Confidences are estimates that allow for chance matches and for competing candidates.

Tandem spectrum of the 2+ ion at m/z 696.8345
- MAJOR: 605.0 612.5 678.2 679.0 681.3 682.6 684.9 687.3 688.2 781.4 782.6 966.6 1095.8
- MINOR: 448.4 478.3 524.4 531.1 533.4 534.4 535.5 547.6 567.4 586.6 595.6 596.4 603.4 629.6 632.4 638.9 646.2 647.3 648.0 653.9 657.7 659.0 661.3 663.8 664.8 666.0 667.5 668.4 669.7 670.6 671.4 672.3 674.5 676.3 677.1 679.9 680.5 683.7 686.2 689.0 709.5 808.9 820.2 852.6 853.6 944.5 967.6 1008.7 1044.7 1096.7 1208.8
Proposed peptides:
1. ALLENASSEESSR: 0.99
PTMs: none | Theoretical neutral mass: 1391.6529 Da | Error: +1.1 ppm | Share of listed intensity explained: 33% | Bonds covered: 6 of 12 | Peptide ends: one end was not made by the enzyme | Order taken from the database: A1-L2, L3-E4, S7-E9, S11-R13
Peak identities: 478.3 y4; 781.4 y7; 852.6 y8; 966.6 y9; 1208.8 y11; 605.0 y11^2+; 612.5 b6; 1044.7 b10; 524.4 b5-NH3; 688.2 precursor-H2O^2+; 782.6 y7 13C; 853.6 y8 13C; 967.6 y9 13C

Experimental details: Biological source: Selaginella moellendorffii. The sample: run type: fraction series; material: green tissue; extract: native protein extract, size exclusion chromatography; fraction: SEC fraction 05. Enzymatic digestion was performed using trypsin. The instrument in this experiment was Orbitrap Fusion Lumos. Expect fragment mass errors of up to 0.5 m/z.